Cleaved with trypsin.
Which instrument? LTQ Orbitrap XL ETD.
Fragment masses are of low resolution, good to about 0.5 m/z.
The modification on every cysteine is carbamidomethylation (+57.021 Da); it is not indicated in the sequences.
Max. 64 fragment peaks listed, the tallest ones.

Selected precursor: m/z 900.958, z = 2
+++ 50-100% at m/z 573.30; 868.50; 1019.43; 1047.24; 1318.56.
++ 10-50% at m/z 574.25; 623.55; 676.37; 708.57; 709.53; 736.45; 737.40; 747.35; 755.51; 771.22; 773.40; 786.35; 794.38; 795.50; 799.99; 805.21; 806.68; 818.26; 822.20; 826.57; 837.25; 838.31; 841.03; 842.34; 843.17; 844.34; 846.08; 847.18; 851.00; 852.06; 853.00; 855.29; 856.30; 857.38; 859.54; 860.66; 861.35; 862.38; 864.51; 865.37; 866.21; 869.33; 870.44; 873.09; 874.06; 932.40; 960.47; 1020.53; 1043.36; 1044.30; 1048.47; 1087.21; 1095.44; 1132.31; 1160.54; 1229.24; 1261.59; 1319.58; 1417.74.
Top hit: AIAQVGTIS(fo)ANADETVGR
Confidence: very likely, 90%
Formula: C74H125N23O29 | Explained intensity: 29% | Bonds covered: 11 of 17
Peak identities:
- 1318.56: y13
- 1047.24: y10
- 861.35: y8
- 773.40: y15(2+)
- 1319.58: y13+i
- 932.40: y9
- 844.34: y8-NH3
- 1417.74: y14
- 865.37: y17(2+)
- 736.45: b8-H2O
- 862.38: y8+i
- 676.37: y6
- 1261.59: y12
- 747.35: y7
- 1160.54: y11